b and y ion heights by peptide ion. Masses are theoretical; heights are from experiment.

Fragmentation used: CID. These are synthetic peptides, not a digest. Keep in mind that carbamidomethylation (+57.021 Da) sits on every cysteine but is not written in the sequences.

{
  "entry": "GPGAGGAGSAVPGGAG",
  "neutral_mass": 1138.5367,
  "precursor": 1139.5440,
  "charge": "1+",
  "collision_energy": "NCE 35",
  "mzs": [358.1721,468.2201,525.2416,683.3107,782.3792,857.4112,879.4319,936.4534,985.4697,993.4749,1064.5120],
  "intensities": [0.04,0.02,0.02,0.08,1.00,0.04,0.04,0.04,0.04,0.08,0.22],
  "ann": ["y5","b7","b8","b10","b11","y12","b12","b13","y14","b14","b15"]
}

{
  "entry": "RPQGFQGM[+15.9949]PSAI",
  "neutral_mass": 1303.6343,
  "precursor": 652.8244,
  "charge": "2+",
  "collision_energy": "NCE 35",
  "mzs": [203.1390,254.1611,382.2197,386.1985,387.2238,459.7162,508.2426,534.2592,551.7585,586.3096,587.2771,591.2807,714.3682,719.3392,771.3896,918.4250,923.4291,1051.4877,1102.5099,1173.5470],
  "intensities": [0.01,0.05,0.02,0.01,0.53,0.07,0.04,0.03,0.27,0.06,0.99,0.03,0.10,0.02,0.03,1.00,0.02,0.05,0.03,0.01],
  "ann": ["y2","b2","b3","b7++","y4","b8++","b9++","y5","b10++","b5","b11++","y6","b6","y7","b7","b8","y9","y10","b10","b11"]
}

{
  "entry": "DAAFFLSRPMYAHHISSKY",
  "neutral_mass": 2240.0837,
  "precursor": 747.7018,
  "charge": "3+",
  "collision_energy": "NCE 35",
  "mzs": [258.1085,310.1761,367.6952,397.2082,405.1768,436.2247,454.7349,484.2402,503.2613,552.2453,553.2749,568.7815,597.3243,650.3132,665.3293,667.3215,685.8317,734.3832,754.3612,788.8881,822.8906,845.4301,871.4421,879.4327,908.4625,918.9644,922.9487,942.4792,966.4647,992.4985,1028.0171,1030.5122,1105.5425,1136.5558,1333.6357,1370.6561,1507.7151],
  "intensities": [0.10,0.02,0.02,0.02,0.06,0.03,0.01,0.07,0.01,0.05,0.05,0.01,0.06,0.03,0.06,0.09,0.39,0.12,0.09,0.32,0.15,0.48,0.07,0.16,0.06,1.00,0.05,0.04,0.08,0.64,0.28,0.19,0.02,0.02,0.03,0.03,0.02],
  "ann": ["b3","y2","y6++","y3","b4","y7++","b8++","y4","b9++","b5","y9++","b10++","y5","b11++","b6","y11++","b12++","y6","b13++","y13++","b14++","y14++","y7","b15++","b8","y15++","b16++","y8","b17++","y16++","y17++","b18++","y9","b10","y11","b12","b13"]
}

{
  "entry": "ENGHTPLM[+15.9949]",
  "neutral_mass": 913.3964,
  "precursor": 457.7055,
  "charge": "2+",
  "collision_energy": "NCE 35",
  "mzs": [166.0532,244.0928,279.1373,375.1825,376.1901,393.1842,438.1732,477.2378,539.2208,636.2736,671.3181,749.3577],
  "intensities": [1.00,0.04,0.09,0.03,0.30,0.09,0.04,0.06,0.09,0.01,0.10,0.31],
  "ann": ["y1","b2","y2","b7++","y3","y7++","b4","y4","b5","b6","y6","b7"]
}

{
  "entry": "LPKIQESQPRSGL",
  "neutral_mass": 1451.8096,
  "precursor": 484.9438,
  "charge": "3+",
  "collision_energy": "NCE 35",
  "mzs": [211.1441,226.6652,265.1583,276.1554,329.1876,339.2391,355.2158,372.7036,398.7318,432.2565,437.2249,452.3231,462.7611,501.2542,511.2875,529.3093,557.7962,580.3817,589.3380,621.8437,632.8541,657.3679,661.3647,670.3701,709.4243,744.3999,796.4564,873.4424,924.5149],
  "intensities": [0.03,0.01,0.12,0.01,0.02,0.02,0.05,0.05,0.16,0.07,0.06,0.06,0.47,0.01,0.01,1.00,0.03,0.05,0.04,0.20,0.03,0.12,0.36,0.95,0.06,0.06,0.02,0.01,0.04],
  "ann": ["b2","b4++","y5++","y3","y6++","b3","b6++","y7++","b7++","y4","y8++","b4","b8++","y9++","b9++","y5","y10++","b5","b10++","y11++","b11++","y6","b12++","y12++","b6","y7","b7","y8","b8"]
}

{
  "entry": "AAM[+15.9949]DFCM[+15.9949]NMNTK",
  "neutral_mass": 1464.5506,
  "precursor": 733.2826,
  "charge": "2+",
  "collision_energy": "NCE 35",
  "mzs": [248.1605,290.1169,362.2034,405.1439,457.6801,493.2439,531.2143,552.2123,607.2868,662.2454,697.7640,712.2429,754.3222,859.2783,914.3528,973.3212,1061.4213,1104.3617,1176.4482,1218.4047,1319.4523],
  "intensities": [0.04,0.06,0.19,0.10,0.04,0.17,0.06,0.23,0.25,1.00,0.08,0.17,0.19,0.10,0.52,0.10,0.19,0.19,0.33,0.10,0.08],
  "ann": ["y2","b3","y3","b4","y7++","y4","y8++","b5","y5","y10++","y11++","b6","y6","b7","y7","b8","y8","b9","y9","b10","b11"]
}

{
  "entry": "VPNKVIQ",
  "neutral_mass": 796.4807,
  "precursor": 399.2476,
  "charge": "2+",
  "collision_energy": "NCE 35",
  "mzs": [147.0764,197.1284,260.1605,301.1870,311.1714,326.2130,349.7134,487.3239,538.3348,601.3668,651.4188,698.4196],
  "intensities": [0.09,0.04,0.04,0.02,0.02,0.02,1.00,0.02,0.04,0.17,0.18,0.15],
  "ann": ["y1","b2","y2","y5++","b3","b6++","y6++","y4","b5","y5","b6","y6"]
}

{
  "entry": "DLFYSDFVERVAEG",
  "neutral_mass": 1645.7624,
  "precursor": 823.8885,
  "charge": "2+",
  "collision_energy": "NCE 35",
  "mzs": [276.1190,375.1874,376.1867,511.2511,531.2885,539.2500,554.7671,626.2820,636.2988,660.3311,686.3326,709.8329,721.8512,741.3090,759.3995,766.3750,786.3724,888.3774,906.4680,987.4458,1021.4949,1108.5270,1116.4884,1271.5902,1272.5895,1371.6580,1442.6951],
  "intensities": [0.03,0.03,0.02,0.02,0.07,0.07,0.02,0.02,0.26,0.11,0.21,0.03,0.37,0.03,0.06,0.03,1.00,0.03,0.02,0.05,0.02,0.05,0.05,0.03,0.13,0.13,0.18],
  "ann": ["y3","y4","b3","y9++","y5","b4","y10++","b5","y11++","y6","b11++","y12++","b12++","b6","y7","y13++","b13++","b7","y8","b8","y9","y10","b9","y11","b10","b11","b12"]
}

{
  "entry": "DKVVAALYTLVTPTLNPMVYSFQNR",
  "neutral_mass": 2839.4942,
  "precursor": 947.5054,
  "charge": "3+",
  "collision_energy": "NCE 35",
  "mzs": [289.1619,326.1641,343.1976,407.6957,417.2205,430.7475,442.2660,457.2299,481.2713,513.3031,537.8134,564.2889,571.2766,584.3402,587.3475,628.2980,637.8714,651.3209,684.8401,686.3978,697.4243,735.3639,736.9216,783.8903,793.4636,814.3842,834.4141,850.4851,860.4876,883.9484,899.0115,913.4526,961.5353,964.5317,991.0142,1014.0659,1044.4932,1072.5459,1074.6194,1095.5975,1129.0879,1139.1136,1141.5459,1164.6064,1173.6877,1200.1250,1212.6478,1249.6592,1255.5889,1274.7355,1276.6771,1299.1935,1333.6986,1368.6729,1472.8359,1566.7733,1585.9199,1667.8210,1699.9629],
  "intensities": [0.01,0.02,0.05,0.01,0.07,0.01,0.04,0.02,0.02,0.05,0.03,0.15,0.36,0.07,0.03,0.10,0.06,0.37,0.03,0.03,0.17,0.05,0.07,1.00,0.07,0.76,0.92,0.26,0.16,0.24,0.08,0.25,0.06,0.07,0.05,0.07,0.10,0.10,0.20,0.13,0.06,0.07,0.95,0.04,0.45,0.03,0.06,0.10,0.43,0.37,0.14,0.13,0.04,0.05,0.02,0.18,0.05,0.06,0.10],
  "ann": ["y2","y5++","b3","y6++","y3","b8++","b4","y7++","b9++","b5","b10++","y4","y9++","b6","b11++","y10++","b12++","y5","y11++","b13++","b7","y12++","b14++","y13++","b15++","y6","y14++","b16++","b8","y15++","b17++","y7","b9","b18++","y17++","b19++","y8","y18++","b10","b20++","y19++","b21++","y9","y20++","b11","y21++","b22++","y22++","y10","b12","b23++","y23++","b24++","y11","b14","y13","b15","y14","b16"]
}

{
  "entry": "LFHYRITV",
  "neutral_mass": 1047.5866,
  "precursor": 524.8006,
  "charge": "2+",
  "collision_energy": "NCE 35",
  "mzs": [219.1339,261.1598,359.1952,394.7243,398.2187,415.7372,466.2610,468.2585,488.3191,651.3824,717.3831,788.4413,830.4672],
  "intensities": [0.02,0.02,0.01,1.00,0.11,0.04,0.25,0.13,0.04,0.21,0.01,0.15,0.03],
  "ann": ["y2","b2","b5++","y6++","b3","b6++","b7++","y7++","y4","y5","b5","y6","b6"]
}

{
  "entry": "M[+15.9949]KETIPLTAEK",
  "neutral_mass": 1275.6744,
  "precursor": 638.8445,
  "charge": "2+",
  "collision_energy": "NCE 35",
  "mzs": [276.1376,281.1658,329.6921,347.1925,386.2342,405.1802,415.2280,448.2402,501.2793,506.2279,561.3243,565.7917,619.3120,658.3770,716.3647,771.4611,829.4488,872.5088,930.4965,1001.5336,1129.6464,1130.5762],
  "intensities": [0.22,0.01,0.03,0.05,0.01,0.19,0.01,0.11,0.04,0.12,0.04,0.18,0.38,1.00,0.02,0.16,0.05,0.58,0.04,0.60,0.04,0.17],
  "ann": ["b2","y5++","y6++","y3","y7++","b3","b7++","y4","y9++","b4","y5","b10++","b5","y6","b6","y7","b7","y8","b8","b9","y10","b10"]
}

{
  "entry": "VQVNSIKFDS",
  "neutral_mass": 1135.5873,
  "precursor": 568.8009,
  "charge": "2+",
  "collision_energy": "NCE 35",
  "mzs": [221.0768,228.1343,327.2027,368.1452,441.2456,455.2375,458.7662,496.2402,516.2797,519.2667,528.2776,609.3243,641.3617,696.3563,769.4567,810.3992,909.4677,916.5251,1031.5520],
  "intensities": [0.04,0.47,0.16,0.07,0.06,0.04,0.02,0.32,1.00,0.09,0.06,0.10,0.16,0.13,0.10,0.38,0.79,0.11,0.03],
  "ann": ["y2","b2","b3","y3","b4","y8++","b8++","y4","b9++","y9++","b5","y5","b6","y6","b7","y7","y8","b8","b9"]
}